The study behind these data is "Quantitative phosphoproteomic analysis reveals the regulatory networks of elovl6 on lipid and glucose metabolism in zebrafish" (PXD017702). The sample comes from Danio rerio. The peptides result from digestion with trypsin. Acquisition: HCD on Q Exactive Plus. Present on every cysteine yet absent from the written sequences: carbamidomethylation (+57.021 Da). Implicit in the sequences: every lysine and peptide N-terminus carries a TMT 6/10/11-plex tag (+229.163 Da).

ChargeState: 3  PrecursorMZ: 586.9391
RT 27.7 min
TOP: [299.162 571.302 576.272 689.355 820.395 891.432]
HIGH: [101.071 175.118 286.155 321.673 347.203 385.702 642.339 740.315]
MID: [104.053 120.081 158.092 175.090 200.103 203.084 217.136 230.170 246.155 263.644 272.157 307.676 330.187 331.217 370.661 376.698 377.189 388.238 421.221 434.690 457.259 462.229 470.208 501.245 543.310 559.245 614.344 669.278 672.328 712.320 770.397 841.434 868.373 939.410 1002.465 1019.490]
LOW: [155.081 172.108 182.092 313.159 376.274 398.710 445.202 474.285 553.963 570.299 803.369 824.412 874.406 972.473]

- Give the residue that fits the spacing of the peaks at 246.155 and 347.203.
  The gap is 101.048, which matches threonine (T), residue mass 101.048.

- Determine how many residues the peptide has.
  It has 14 residues.

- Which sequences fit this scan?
  1. TGS(ph)NAQAMLNDTAR (99%)

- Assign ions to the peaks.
  175.12: y1 | 246.16: y2 | 347.20: y3 | 462.23: y4 | 576.27: y5 | 689.36: y6 | 820.40: y7 | 891.43: y8 | 1019.49: y9 | 331.22: b1 | 388.24: b2 | 669.28: b4 | 740.32: b5 | 868.37: b6 | 939.41: b7 | 158.09: y1-NH3 | 445.20: y4-NH3 | 559.25: y5-NH3 | 672.33: y6-NH3 | 803.37: y7-NH3 | 874.41: y8-NH3 | 1002.47: y9-NH3 | 501.25: y9-H2O²⁺ | 457.26: b3-H3PO4 | 571.30: b4-H3PO4 | 642.34: b5-H3PO4 | 770.40: b6-H3PO4 | 841.43: b7-H3PO4 | 972.47: b8-H3PO4 | 712.32: a5 | 172.11: int(AQ-CO) | 175.09: int(AM-CO) | 200.10: int(AQ) | 203.08: int(AM) | 101.07: immonium Q | 104.05: immonium M | 230.17: intact tag

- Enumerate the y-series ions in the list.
  y1, y2, y3, y4, y5, y6, y7, y8 and y9.

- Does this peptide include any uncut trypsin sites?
  No.

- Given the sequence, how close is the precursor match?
  The error is -0.9 ppm, given a calculated m/z of 586.9396.

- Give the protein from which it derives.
  Phospholemman isoform X1 (fxyd3, A0AC58HGF2), residues 72 to 85.